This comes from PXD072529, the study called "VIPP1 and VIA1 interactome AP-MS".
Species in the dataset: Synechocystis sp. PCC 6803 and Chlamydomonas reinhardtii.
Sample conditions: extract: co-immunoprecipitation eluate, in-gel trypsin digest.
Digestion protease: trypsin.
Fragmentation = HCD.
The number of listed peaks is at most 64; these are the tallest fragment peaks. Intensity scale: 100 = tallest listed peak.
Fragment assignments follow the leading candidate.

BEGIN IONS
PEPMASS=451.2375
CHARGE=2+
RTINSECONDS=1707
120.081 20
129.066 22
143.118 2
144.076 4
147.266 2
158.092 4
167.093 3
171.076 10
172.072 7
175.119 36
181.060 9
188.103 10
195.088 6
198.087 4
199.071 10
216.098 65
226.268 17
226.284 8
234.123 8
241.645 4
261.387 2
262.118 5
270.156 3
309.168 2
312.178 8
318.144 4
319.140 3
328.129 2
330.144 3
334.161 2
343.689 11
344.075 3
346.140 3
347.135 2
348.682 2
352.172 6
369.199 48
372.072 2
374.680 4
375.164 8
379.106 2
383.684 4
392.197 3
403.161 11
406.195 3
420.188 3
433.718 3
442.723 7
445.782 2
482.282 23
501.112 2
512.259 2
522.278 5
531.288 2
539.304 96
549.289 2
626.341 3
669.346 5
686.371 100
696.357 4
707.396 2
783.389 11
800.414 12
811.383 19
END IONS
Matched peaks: 175.12 (y1 +R), 312.18 (y2 +H), 369.20 (y3 +G), 482.28 (y4 +I), 241.65 (y4++), 539.30 (y5 +G), 270.16 (y5++), 686.37 (y6 +F), 343.69 (y6++), 800.41 (y7 +N), 216.10 (b2 +TN), 420.19 (b4 +FG), 158.09 (y1-NH3), 352.17 (y3-NH3), 522.28 (y5-NH3), 669.35 (y6-NH3), 783.39 (y7-NH3), 392.20 (y7-NH3++), 198.09 (b2-H2O), 199.07 (b2-NH3), 346.14 (b3-NH3), 403.16 (b4-NH3), 188.10 (a2), 442.72 (p-NH3++), 167.09 (internal GH-CO), 195.09 (internal GH), 234.12 (internal NF-CO), 262.12 (internal NF), 319.14 (internal NFG), 120.08 (immonium F)
Proposed peptide: TNFGIGHR
Confidence: very high, 99%
Mods: none | Calculated monoisotopic mass: 900.4566 Da | Precursor error: +4.3 ppm | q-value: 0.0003